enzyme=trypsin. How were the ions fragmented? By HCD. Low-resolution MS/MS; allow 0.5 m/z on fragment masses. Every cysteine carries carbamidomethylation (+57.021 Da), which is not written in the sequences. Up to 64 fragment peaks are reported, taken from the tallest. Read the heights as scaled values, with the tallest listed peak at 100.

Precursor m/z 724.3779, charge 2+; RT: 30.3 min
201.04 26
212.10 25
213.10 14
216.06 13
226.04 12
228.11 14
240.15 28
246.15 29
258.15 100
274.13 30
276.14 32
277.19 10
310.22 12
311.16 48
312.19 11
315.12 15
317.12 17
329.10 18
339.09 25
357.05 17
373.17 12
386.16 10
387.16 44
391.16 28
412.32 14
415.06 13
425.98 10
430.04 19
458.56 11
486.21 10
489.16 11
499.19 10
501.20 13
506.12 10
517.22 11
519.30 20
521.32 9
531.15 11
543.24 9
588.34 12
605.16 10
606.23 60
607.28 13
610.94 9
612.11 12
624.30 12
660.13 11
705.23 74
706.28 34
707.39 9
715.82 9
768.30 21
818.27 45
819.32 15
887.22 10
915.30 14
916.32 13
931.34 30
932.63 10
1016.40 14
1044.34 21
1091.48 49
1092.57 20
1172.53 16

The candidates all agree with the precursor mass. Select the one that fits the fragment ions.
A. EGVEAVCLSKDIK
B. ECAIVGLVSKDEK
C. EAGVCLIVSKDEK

It is C, EAGVCLIVSKDEK. The b and y ions that match come to 4 for A, 8 for B and 15 for C.

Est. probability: 99%
Peak identities: 201.04 b2; 240.15 b3-H2O; 258.15 b3; 276.14 y2; 329.10 a4; 339.09 b4-H2O; 357.05 b4; 373.17 y3-H2O; 391.16 y3; 489.16 a5; 499.19 b5-H2O; 501.20 y4-H2O; 517.22 b5; 519.30 y4; 606.23 y5; 607.28 y5 M+1; 624.30 y11²⁺; 705.23 y6; 706.28 y6 M+1; 818.27 y7; 819.32 y7 M+1; 931.34 y8; 1091.48 y9; 1092.57 y9 M+1; 1172.53 b11